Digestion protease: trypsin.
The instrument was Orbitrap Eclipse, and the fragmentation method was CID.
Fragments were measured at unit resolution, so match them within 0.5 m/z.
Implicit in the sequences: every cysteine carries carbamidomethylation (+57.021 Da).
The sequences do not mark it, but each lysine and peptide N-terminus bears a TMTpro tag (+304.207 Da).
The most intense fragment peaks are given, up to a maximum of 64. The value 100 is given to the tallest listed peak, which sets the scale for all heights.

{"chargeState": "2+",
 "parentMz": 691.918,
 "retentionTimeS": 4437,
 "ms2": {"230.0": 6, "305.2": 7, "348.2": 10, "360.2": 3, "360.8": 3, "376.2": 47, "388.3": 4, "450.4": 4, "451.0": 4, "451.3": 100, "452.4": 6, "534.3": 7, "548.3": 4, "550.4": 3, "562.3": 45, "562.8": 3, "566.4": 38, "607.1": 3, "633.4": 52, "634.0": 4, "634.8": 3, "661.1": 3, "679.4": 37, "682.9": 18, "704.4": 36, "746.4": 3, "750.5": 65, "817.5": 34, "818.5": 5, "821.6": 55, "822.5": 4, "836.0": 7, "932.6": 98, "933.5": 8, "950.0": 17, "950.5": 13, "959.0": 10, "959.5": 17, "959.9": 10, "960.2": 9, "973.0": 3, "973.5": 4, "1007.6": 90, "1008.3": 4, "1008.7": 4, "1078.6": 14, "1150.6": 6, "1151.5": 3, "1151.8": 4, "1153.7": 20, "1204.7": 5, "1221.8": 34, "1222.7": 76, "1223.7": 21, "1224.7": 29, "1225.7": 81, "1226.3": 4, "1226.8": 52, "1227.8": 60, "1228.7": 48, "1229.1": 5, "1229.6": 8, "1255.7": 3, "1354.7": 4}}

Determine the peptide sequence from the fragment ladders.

The precursor is at m/z 691.918, its charge is 2+, and its neutral mass is 1381.821 Da.

With water plus a proton (19.018) as the starting point, the y ladder from the C-terminus reads:
y1 451.3: +432.3 = K(+304.21)
y2 566.4: +115.1 = D
y3 679.4: +113.0 = L/I
y4 750.5: +71.1 = A
y5 821.6: +71.1 = A
y6 1007.6: +186.0 = W
What remains between the final y ion and the whole peptide (MH+)? 375.2 = A with the terminal +304.21

b series, N-terminal residue first, counted from a proton (1.007):
b1 376.2: +375.2 = A with the terminal +304.21
b2 562.3: +186.1 = W
b3 633.4: +71.1 = A
b4 704.4: +71.0 = A
b5 817.5: +113.1 = L/I
b6 932.6: +115.1 = D
Between the last b ion and the whole peptide (MH+ - H2O): 432.2 = K(+304.21)

AWAALDK matches; calculated mass 1381.821 Da. Telling L from I takes more than these masses.

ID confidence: secure, 99%
What each peak is:
348.2  a1
376.2  b1
451.3  y1
452.4  y1 13C
534.3  a2
548.3  y2-H2O
562.3  b2
566.4  y2
633.4  b3
679.4  y3
682.9  precursor-H2O^2
704.4  b4
750.5  y4
817.5  b5
818.5  b5 13C
821.6  y5
822.5  y5 13C
932.6  b6
933.5  b6 13C
1007.6  y6